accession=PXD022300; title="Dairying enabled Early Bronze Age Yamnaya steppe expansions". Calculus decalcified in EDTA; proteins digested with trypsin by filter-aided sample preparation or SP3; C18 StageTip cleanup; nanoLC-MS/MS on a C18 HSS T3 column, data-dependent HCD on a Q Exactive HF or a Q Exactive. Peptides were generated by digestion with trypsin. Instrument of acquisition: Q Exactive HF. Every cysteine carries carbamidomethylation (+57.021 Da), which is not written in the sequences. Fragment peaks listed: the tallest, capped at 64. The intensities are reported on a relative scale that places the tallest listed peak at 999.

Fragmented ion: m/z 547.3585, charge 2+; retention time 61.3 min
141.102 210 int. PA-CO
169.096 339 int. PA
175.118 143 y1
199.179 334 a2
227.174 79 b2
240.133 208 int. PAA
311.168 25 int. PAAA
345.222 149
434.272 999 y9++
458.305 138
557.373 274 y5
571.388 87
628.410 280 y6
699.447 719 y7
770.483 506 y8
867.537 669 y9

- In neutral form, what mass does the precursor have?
  1092.702 Da, i.e. (m/z − 1.00728) × 2.

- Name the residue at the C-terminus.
  R, that is, arginine.

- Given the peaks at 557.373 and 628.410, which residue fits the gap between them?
  It works out to 71.037, which fits alanine (A) (residue mass 71.037).

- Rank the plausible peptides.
  LLPAAAGLLVR
P(correct): 0.99
Other candidates: none close